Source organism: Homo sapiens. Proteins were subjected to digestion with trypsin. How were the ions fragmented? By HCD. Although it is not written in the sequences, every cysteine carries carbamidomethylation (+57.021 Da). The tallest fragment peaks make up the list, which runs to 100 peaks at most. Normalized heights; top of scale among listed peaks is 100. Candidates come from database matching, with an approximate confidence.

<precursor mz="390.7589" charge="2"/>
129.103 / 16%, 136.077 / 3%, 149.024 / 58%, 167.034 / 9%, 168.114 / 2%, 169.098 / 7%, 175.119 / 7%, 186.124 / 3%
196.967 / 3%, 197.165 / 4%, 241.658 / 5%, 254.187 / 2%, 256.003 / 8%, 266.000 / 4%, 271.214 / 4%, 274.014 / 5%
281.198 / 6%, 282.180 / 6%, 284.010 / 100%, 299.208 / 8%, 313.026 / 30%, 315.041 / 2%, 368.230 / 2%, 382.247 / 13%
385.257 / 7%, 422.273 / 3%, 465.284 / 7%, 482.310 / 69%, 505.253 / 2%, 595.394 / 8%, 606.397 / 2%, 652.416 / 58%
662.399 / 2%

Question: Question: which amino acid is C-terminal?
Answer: Arginine (R).

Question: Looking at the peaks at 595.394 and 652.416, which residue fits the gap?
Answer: For a gap of 57.022, the match is glycine (G), with residue mass 57.021.

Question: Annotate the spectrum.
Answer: y4 482.310 | y6 652.416 | precursor-NH3++ 382.247 | y5 595.394 | b3 299.208 | y3 385.257 | y4-NH3 465.284 | y1 175.119 | b2-NH3 169.098 | b3-H2O 281.198 | b3-NH3 282.180 | y4++ 241.658 | a3 271.214 | b2 186.124 | y3-NH3 368.230 | b2-H2O 168.114 | b6 606.397

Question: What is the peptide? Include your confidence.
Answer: KGLPPIR (99%)

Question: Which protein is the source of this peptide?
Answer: Ankyrin repeat domain-containing protein 55 (ANKRD55, Q3KP44), residues 427 to 433; the same sequence is also encoded elsewhere (other genes: 1).

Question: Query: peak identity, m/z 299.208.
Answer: m/z 299.208 = b3; the first 3 residues (KGL), charge 1+.